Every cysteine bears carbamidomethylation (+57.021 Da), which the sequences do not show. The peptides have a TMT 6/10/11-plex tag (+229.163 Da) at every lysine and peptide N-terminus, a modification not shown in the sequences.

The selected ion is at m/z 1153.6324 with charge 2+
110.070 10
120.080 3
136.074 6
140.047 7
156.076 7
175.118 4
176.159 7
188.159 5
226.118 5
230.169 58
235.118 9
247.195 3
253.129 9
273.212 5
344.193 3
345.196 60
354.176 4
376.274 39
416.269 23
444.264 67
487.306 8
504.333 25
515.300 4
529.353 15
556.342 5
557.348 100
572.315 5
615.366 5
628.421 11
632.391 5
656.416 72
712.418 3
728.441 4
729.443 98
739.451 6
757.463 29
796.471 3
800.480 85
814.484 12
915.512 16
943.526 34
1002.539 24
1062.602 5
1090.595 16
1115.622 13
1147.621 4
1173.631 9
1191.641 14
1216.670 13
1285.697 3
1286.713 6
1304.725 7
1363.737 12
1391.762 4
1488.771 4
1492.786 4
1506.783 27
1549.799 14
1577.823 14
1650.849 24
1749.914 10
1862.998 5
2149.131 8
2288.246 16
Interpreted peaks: y1 +K (376.274), y2 +Q (504.333), y3 +Q (632.391), y4 +P (729.443), y5 +A (800.480), y6 +D (915.512), y7 +S (1002.539), y8 +L (1115.622), y9 +T (1216.670), y10 +F (1363.737), y11 +E (1492.786), y12 +G (1549.799), y13 +T (1650.849), y14 +V (1749.914), y15 +L (1862.998), b1 +D (345.196), b2 +V (444.264), b3 +L (557.348), b4 +V (656.416), b5 +T (757.463), b6 +G (814.484), b7 +E (943.526), b8 +F (1090.595), b9 +T (1191.641), b10 +L (1304.725), b11 +S (1391.762), b12 +D (1506.783), b13 +A (1577.823), y2-NH3 (487.306), y3-NH3 (615.366), y4-NH3 (712.418), b5-H2O (739.451), b6-H2O (796.471), b9-H2O (1173.631), b10-H2O (1286.713), b12-H2O (1488.771), a2 (416.269), a3 (529.353), a4 (628.421), a8 (1062.602), PQ internal (226.118), PQQ internal (354.176), imm. F (120.080), cleaved tag (230.169)
Rank 1: DVLVTGEFTLSDAPQQK
Reliability: 0.99
Precursor mass error: -3.0 ppm
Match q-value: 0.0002
Neutral mass: 2305.250 Da
Order not shown by the fragments: none

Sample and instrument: Biological source: Nematostella vectensis. Recorded for this sample: material: decellularized mesoglea (extracellular matrix). The digest was prepared with trypsin. The mass spectrometer used for acquisition was Q Exactive.